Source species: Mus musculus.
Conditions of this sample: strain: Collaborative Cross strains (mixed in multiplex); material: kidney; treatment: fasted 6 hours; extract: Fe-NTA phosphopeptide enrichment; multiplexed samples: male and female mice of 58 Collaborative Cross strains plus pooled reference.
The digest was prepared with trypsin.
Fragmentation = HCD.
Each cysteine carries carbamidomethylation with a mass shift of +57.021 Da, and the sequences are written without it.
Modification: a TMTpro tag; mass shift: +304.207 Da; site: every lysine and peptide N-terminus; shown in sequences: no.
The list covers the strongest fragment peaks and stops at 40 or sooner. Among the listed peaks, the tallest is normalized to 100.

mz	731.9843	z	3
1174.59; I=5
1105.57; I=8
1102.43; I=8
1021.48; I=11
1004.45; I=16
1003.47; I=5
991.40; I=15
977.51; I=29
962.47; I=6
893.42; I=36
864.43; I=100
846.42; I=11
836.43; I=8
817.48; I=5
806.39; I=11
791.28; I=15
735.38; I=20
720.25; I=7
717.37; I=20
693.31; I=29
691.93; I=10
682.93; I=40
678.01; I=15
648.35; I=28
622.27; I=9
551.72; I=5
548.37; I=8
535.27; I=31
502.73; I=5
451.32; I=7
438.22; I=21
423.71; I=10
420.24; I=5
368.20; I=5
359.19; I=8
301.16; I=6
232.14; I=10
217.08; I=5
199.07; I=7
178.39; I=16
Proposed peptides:
- DDISEIQSLAS(+79.97)DHS(+79.97)GR - very strong, 99%
Chemical formula: C77[13C]7H139N23[15N]2O39P2; Calculated mass: 2192.9313 Da; Error: -0.1 ppm; Explained intensity: 57%; Backbone bonds with an ion: 8 of 15; Protein match: Tight junction protein 1 (Tjp1, P39447); Organism: Mus musculus; Neutral mass: 2192.931 Da; Residues whose order the peaks leave open: S8-S14, G15-R16
What each peak is:
1174.59; I=5 "b8-H2O"
1105.57; I=8 "b7"
1102.43; I=8 "?"
1021.48; I=11 "?"
1004.45; I=16 "?"
1003.47; I=5 "?"
991.40; I=15 "y9-H3PO4"
977.51; I=29 "b6"
962.47; I=6 "?"
893.42; I=36 "?"
864.43; I=100 "b5"
846.42; I=11 "b5-H2O"
836.43; I=8 "a5"
817.48; I=5 "?"
806.39; I=11 "?"
791.28; I=15 "y7-H3PO4"
735.38; I=20 "b4"
720.25; I=7 "y6-H3PO4"
717.37; I=20 "b4-H2O"
693.31; I=29 "?"
691.93; I=10 "?"
682.93; I=40 "?"
678.01; I=15 "?"
648.35; I=28 "b3"
622.27; I=9 "?"
551.72; I=5 "?"
548.37; I=8 "?"
535.27; I=31 "b2"
502.73; I=5 "?"
451.32; I=7 "?"
438.22; I=21 "y4-H3PO4"
423.71; I=10 "?"
420.24; I=5 "b1"
368.20; I=5 "?"
359.19; I=8 "?"
301.16; I=6 "y3-H3PO4"
232.14; I=10 "y2"
217.08; I=5 "int(SE)"
199.07; I=7 "int(SE-H2O)"
178.39; I=16 "?"